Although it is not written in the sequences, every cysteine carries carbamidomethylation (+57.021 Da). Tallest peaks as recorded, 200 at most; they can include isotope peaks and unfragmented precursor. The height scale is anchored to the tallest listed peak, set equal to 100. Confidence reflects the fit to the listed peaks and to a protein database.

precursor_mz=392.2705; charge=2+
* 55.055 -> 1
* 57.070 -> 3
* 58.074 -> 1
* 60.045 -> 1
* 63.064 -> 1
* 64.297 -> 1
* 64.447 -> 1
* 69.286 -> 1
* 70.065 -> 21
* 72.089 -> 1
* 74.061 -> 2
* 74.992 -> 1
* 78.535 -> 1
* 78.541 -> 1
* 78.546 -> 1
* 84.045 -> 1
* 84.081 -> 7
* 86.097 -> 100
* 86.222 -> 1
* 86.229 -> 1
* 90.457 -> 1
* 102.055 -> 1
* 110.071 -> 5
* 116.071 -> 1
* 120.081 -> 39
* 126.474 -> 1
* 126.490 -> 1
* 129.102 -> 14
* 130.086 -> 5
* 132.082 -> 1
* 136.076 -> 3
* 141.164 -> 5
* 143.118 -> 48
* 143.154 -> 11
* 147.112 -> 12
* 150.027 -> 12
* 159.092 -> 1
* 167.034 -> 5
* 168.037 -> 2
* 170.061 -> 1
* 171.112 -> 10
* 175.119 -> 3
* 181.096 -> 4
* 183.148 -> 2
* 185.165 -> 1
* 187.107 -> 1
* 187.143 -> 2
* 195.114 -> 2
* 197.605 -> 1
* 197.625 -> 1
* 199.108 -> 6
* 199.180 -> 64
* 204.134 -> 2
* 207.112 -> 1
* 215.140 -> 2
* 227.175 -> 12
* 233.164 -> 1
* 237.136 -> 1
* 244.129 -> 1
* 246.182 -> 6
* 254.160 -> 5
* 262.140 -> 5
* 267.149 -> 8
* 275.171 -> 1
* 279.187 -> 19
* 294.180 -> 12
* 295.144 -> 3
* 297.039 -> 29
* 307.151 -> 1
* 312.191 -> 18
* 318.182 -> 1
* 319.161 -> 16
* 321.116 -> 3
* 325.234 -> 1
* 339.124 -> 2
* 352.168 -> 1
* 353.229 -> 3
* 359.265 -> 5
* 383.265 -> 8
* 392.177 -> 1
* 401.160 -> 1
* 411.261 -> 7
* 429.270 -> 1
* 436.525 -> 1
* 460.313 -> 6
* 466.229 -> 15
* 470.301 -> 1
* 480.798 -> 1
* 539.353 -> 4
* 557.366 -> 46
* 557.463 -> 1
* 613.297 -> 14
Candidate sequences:
1. LLPTLVK (confidence 0.50)
2. ILPTLVK (confidence 0.50)
Measured neutral mass: 782.526 Da
Peak assignments for the leading candidate: y1 (147.112), y2 (246.182), y3 (359.265), y4 (460.313), y5 (557.366), y5++ (279.187), b2 (227.175), y1-H2O (129.102), y1-NH3 (130.086), y5-H2O (539.353), a2 (199.180), prec-H2O++ (383.265), int(PT-CO) (171.112), int(PT-H2O) (181.096), int(TL-CO) (187.143), int(PT) (199.108), int(TL) (215.140), int(LPT-H2O) (294.180), int(LPT) (312.191), int(PTLV) (411.261), imm. P (70.065), imm. T (74.061), imm. K-NH3 (84.081), imm. L/I (86.097)

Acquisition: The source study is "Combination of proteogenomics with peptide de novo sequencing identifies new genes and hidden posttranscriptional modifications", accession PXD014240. Organism of origin: Sordaria macrospora. Sample details: strain: R19027 (wild type); genotype: wild type; genome: PRJNA391581; material: mycelium; time: 7 days; medium: BMM liquid medium; method: trypsin digestion, pH 8. Protease for the digest: trypsin.